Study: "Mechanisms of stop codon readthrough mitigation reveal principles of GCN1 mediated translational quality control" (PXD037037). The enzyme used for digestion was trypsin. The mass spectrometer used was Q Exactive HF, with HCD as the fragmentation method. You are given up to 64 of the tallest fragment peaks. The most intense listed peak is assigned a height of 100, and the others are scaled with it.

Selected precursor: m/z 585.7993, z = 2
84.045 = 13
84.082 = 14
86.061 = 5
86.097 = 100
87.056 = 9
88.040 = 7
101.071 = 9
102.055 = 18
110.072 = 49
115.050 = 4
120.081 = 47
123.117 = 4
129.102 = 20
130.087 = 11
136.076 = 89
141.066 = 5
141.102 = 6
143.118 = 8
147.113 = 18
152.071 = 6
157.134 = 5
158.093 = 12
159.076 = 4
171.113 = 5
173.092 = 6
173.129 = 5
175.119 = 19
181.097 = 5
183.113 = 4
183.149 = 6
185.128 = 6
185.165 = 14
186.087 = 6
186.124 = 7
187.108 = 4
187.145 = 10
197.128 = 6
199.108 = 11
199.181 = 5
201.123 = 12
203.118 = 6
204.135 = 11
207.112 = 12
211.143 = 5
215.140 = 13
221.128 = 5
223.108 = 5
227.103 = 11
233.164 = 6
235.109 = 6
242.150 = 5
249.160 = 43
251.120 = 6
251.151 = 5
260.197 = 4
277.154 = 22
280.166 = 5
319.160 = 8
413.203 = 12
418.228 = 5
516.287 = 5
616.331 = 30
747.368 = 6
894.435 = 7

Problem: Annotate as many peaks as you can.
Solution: 147.113 (y1); 204.135 (y2); 319.160 (y3); 418.228 (y4); 616.331 (y6); 747.368 (y7); 894.435 (y8); 277.154 (b2); 129.102 (y1-18); 130.087 (y1-17); 186.124 (y2-18); 187.108 (y2-17); 249.160 (a2); 171.113 (PT-28 internal); 173.129 (TV-28 internal); 181.097 (PT-18 internal); 183.113 (TV-18 internal); 199.108 (PT internal); 201.123 (TV internal); 413.203 (PTVD internal); 84.082 (immonium K-17); 86.097 (immonium L/I); 88.040 (immonium D); 120.081 (immonium F); 136.076 (immonium Y)

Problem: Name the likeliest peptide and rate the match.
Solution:
1. YLFMPTVDGK [very strong]

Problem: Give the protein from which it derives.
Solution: Neuroligin-like protein glit-1 (glit-1, Q20826, Caenorhabditis elegans), residues 365 to 374.

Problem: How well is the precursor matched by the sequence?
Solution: The m/z should be 585.7968 in theory, so the error is +4.2 ppm.